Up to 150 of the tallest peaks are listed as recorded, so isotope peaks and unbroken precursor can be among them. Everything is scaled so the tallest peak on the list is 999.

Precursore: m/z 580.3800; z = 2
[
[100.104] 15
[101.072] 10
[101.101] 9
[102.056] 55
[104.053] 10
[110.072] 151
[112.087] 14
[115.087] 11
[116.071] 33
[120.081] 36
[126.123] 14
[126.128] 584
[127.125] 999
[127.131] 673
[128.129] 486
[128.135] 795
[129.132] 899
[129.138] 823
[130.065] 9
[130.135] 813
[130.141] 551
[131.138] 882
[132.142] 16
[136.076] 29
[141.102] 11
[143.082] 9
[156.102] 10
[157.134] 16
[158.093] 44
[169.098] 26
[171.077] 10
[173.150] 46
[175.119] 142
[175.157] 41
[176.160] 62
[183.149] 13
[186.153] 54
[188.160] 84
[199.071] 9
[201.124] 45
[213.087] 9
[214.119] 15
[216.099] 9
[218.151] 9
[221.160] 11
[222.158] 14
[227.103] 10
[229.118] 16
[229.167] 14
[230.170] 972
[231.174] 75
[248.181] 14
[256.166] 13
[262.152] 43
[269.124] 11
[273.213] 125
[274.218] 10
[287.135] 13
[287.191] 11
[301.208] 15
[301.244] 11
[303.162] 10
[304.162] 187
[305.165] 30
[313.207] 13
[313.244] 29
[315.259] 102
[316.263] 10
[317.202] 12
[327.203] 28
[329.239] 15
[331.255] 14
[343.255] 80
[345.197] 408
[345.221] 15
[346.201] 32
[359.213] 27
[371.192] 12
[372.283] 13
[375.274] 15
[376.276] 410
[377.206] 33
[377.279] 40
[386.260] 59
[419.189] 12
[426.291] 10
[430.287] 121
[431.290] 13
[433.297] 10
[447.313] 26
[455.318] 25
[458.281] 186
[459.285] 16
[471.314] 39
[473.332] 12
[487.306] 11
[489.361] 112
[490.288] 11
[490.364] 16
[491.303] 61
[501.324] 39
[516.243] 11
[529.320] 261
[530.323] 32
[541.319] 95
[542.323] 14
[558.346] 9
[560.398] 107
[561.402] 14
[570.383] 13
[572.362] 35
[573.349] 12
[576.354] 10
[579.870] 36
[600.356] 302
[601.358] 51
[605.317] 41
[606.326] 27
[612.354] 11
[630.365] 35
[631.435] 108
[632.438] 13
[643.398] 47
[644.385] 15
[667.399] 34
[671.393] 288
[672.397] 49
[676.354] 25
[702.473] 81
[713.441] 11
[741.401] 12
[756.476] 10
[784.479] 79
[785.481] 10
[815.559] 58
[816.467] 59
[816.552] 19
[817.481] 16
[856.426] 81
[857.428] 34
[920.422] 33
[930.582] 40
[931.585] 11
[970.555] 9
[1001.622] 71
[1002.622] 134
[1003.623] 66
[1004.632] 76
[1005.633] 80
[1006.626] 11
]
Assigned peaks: 126.123 (reporter) | 126.128 (reporter) | 127.125 (reporter) | 127.131 (reporter) | 128.129 (reporter) | 128.135 (reporter) | 129.132 (reporter) | 129.138 (reporter) | 130.135 (reporter) | 130.141 (reporter) | 131.138 (reporter) | 132.142 (reporter iso1) | 214.119 (int AAA) | 230.170 (cleaved tag) | 231.174 (cleaved tag iso1) | 256.166 (int IAA) | 317.202 (a1) | 327.203 (int IAAA) | 345.197 (b1) | 346.201 (b1 iso1) | 376.276 (y1) | 377.279 (y1 iso1) | 430.287 (a2) | 431.290 (a2 iso1) | 458.281 (b2) | 459.285 (b2 iso1) | 489.361 (y2) | 490.364 (y2 iso1) | 501.324 (a3) | 529.320 (b3) | 530.323 (b3 iso1) | 560.398 (y3) | 561.402 (y3 iso1) | 572.362 (a4) | 600.356 (b4) | 601.358 (b4 iso1) | 631.435 (y4) | 632.438 (y4 iso1) | 643.398 (a5) | 671.393 (b5) | 672.397 (b5 iso1) | 702.473 (y5) | 784.479 (b6) | 785.481 (b6 iso1) | 815.559 (y6)
ID: (tmt)-DIAAALK(tmt) (0.99)
Protein match: BAI1-associated protein 3 (Baiap3, Q80TT2)
Protein positions: 526-532
Species: Mus musculus
Observed mass: 1158.745 Da
Probable second peptide in the scan: (tmt)-M(ox)LDAEDIVNTPK(tmt)PDER, charge 4, m/z 580.06; its peaks: 175.119 (y1) | 304.162 (y2) | 419.189 (y3) | 490.288 (b2) | 516.243 (y4) | 605.317 (b3) | 676.354 (b4) | 920.422 (b6) | 970.555 (y6)

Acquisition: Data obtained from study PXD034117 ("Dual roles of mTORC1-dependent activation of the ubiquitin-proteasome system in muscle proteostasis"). The sample was sourced from Mus musculus. Sample conditions: material: skeletal muscle. Proteins were subjected to digestion with trypsin. Instrument | Q Exactive HF.